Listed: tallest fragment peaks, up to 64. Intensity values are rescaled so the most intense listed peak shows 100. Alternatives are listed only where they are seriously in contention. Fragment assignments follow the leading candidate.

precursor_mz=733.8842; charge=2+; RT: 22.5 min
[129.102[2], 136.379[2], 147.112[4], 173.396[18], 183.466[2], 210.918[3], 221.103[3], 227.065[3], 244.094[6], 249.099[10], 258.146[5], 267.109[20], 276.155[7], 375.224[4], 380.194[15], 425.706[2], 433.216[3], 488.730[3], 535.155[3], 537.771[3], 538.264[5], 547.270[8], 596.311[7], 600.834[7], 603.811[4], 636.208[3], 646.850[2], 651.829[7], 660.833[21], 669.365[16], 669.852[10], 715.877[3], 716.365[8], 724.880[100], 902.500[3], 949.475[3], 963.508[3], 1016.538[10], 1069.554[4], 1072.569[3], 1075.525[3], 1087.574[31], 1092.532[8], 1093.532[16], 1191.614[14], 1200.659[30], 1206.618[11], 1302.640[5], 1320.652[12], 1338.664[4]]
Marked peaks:
  129.102 y1-18
  147.112 y1
  249.099 b2-18
  258.146 y2-18
  267.109 b2
  276.155 y2
  375.224 y3
  380.194 b3
  433.216 b4-18
  537.771 b9-18^2
  538.264 b9-17^2
  547.270 b5-18
  596.311 b10^2
  600.834 y10^2
  651.829 b11-18^2
  660.833 b11^2
  669.365 y11^2
  724.880 precursor-18^2
  902.500 y7
  963.508 b8
  1016.538 y8
  1069.554 y9-18
  1075.525 b9-17
  1087.574 y9
  1092.532 b9
  1191.614 b10
  1200.659 y10
  1302.640 b11-18
  1320.652 b11
Rank 1: EHIANLREEVEK
Assignment confidence: 0.99
Could also be: none
Modified residues: none
Molecular formula: C62H103N19O22
Intensity explained: 76%
Cleavages seen: 9 of 11
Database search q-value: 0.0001
Protein match: AAA ATPase forming ring-shaped complexes (mpa, A0A0D8FXC0)
Position in protein: 74-85
Measured neutral mass: 1465.754 Da

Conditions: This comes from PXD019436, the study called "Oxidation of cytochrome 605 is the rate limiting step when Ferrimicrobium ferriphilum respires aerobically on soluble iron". The sample derives from Ferrimicrobium acidiphilum DSM 19497. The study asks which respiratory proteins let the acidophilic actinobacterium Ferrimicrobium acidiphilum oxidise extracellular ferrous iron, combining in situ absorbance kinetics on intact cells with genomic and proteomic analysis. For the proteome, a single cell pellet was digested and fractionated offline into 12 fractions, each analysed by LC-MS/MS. The sample: run type: fraction series; strain: DSM 19497; material: cells; fraction: basic reverse phase fraction 04. Enzyme used for proteolysis: trypsin. MS/MS on Orbitrap Fusion, fragmentation by HCD.